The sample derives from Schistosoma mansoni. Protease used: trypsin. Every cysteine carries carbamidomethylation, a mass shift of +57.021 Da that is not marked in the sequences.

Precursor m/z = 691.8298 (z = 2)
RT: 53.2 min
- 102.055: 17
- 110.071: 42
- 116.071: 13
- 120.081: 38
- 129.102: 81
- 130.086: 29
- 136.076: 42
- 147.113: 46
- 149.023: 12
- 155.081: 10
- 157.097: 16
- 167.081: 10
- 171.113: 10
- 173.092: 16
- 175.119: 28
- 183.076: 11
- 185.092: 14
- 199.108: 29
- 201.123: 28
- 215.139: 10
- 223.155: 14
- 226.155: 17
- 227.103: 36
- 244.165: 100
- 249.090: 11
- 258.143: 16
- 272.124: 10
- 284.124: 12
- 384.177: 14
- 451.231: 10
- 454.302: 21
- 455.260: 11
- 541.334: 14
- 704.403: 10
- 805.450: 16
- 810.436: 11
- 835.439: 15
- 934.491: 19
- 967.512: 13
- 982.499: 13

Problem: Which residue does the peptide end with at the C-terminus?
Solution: K (lysine).

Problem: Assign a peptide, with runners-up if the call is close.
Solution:
* EATM(ox)ETYSPLPK 99%

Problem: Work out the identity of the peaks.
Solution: 147.11 [y1] | 244.17 [y2] | 454.30 [y4] | 541.33 [y5] | 704.40 [y6] | 805.45 [y7] | 934.49 [y8] | 129.10 [y1-H2O] | 130.09 [y1-NH3] | 226.16 [y2-H2O] | 183.08 [b2-H2O] | 284.12 [b3-H2O] | 102.06 [a1] | 173.09 [a2] | 157.10 [internal SP-CO] | 167.08 [internal SP-H2O] | 185.09 [internal SP] | 249.09 [internal TM(ox)] | 136.08 [imm Y]

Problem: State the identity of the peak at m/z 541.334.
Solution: The peak at m/z 541.334 comes from y5, that is, the last 5 residues (SPLPK), charge 1+.

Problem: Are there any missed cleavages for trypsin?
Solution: Zero.